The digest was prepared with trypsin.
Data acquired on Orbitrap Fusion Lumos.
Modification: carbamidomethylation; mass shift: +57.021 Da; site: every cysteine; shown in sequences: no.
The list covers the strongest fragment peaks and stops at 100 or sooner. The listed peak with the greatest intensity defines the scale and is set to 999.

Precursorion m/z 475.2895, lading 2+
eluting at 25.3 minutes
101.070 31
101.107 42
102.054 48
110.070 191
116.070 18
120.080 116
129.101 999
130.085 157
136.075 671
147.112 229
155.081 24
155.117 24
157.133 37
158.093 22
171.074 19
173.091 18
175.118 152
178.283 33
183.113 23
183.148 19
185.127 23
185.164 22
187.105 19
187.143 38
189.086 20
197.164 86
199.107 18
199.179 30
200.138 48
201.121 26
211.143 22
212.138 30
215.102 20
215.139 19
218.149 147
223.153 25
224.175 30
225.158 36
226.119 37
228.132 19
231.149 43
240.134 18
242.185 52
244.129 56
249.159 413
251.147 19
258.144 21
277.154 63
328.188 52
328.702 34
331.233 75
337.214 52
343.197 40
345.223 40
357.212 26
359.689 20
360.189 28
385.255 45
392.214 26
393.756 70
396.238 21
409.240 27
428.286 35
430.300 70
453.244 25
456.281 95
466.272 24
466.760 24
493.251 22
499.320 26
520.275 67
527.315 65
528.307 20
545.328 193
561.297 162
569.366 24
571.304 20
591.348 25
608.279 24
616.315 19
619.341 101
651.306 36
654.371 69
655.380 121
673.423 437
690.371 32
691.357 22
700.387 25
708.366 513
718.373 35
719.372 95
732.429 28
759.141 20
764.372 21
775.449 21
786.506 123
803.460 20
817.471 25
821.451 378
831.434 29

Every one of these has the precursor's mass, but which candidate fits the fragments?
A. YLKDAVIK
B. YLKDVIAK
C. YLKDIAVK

Selected: B, YLKDVIAK. The b and y ions that match come to 11 for A, 14 for B and 10 for C.

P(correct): 99%
Annotation: {"147.112": "y1", "218.149": "y2", "331.233": "y3", "430.300": "y4", "545.328": "y5", "673.423": "y6", "337.214": "y6(2+)", "786.506": "y7", "393.756": "y7(2+)", "277.154": "b2", "520.275": "b4", "619.341": "b5", "732.429": "b6", "803.460": "b7", "129.101": "y1-18", "130.085": "y1-17", "200.138": "y2-18", "201.121": "y2-17", "527.315": "y5-18", "328.702": "y6-17(2+)", "249.159": "a2", "591.348": "a5", "328.188": "int(DVI)", "343.197": "int(KDV)", "357.212": "int(LKD)", "456.281": "int(LKDV)", "101.107": "imm K", "136.075": "imm Y"}